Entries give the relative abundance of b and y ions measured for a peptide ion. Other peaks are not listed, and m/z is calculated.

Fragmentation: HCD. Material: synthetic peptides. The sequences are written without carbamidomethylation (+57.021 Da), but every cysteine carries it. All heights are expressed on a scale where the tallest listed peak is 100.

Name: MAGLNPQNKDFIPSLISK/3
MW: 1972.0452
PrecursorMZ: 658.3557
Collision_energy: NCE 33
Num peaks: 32
147.113 15 y1
203.085 33 b2
234.145 39 y2
260.106 34 b3
322.703 9 y6++
347.229 21 y3
373.190 3 b4
460.313 6 y4
487.233 6 b5
535.258 4 b10++
547.345 6 y5
584.286 2 b6
608.793 1 b11++
631.361 2 y11++
644.398 100 y6
712.345 3 b7
743.917 40 y13++
757.482 10 y7
800.938 10 y14++
813.919 1 b15++
857.480 2 y15++
885.991 16 y16++
904.550 8 y8
913.977 2 b17++
921.510 14 y17++
954.483 2 b9
1019.577 10 y9
1069.510 5 b10
1147.672 6 y10
1216.578 6 b11
1261.715 6 y11
1486.826 3 y13

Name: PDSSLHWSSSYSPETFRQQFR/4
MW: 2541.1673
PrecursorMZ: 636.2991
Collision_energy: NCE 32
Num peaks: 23
175.119 57 y1
213.087 35 b2
300.119 11 b3
319.151 16 b6++
387.151 9 b4
412.190 7 b7++
455.706 7 b8++
491.764 21 y7++
499.222 6 b9++
500.235 11 b5
578.305 9 y4
604.812 32 y9++
637.294 63 b6
648.328 31 y10++
681.654 12 y16+++
729.860 13 y11++
773.376 30 y12++
777.370 8 y19+++
815.712 14 y20+++
816.892 52 y13++
860.408 100 y14++
953.448 67 y15++
1021.977 13 y16++

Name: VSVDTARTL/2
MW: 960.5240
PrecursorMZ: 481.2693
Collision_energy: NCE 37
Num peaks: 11
132.102 4 y1
187.108 39 b2
233.150 4 y2
389.251 5 y3
401.203 1 b4
460.288 15 y4
561.336 85 y5
676.362 100 y6
775.431 47 y7
830.437 1 b8
862.463 68 y8

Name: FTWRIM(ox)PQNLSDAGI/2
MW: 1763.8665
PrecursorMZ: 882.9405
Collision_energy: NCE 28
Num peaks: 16
189.123 13 y2
260.160 9 y3
591.304 8 b4
595.792 14 b9++
652.334 32 b10++
695.850 17 b11++
753.364 23 b12++
788.882 31 b13++
817.393 16 b14++
817.405 16 y8
851.423 100 b6
914.458 33 y9
1076.535 21 b8
1190.578 15 b9
1303.662 20 b10
1390.694 16 b11

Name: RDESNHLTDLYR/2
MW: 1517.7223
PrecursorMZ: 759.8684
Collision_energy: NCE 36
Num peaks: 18
175.119 60 y1
272.135 14 b2
370.160 17 b6++
401.178 6 b3
426.702 5 b7++
451.266 100 y3
477.225 7 b8++
534.739 66 b9++
591.281 6 b10++
602.253 14 b5
667.341 14 y5
739.312 16 b6
780.425 15 y6
852.396 12 b7
917.484 15 y7
1068.470 69 b9
1118.559 16 y9
1247.601 8 y10

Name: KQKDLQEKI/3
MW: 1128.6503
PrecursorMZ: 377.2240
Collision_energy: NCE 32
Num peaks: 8
132.102 42 y1
257.161 33 b2
260.197 55 y2
389.239 25 y3
435.738 24 b7++
500.283 100 b4
517.298 28 y4
745.409 16 y6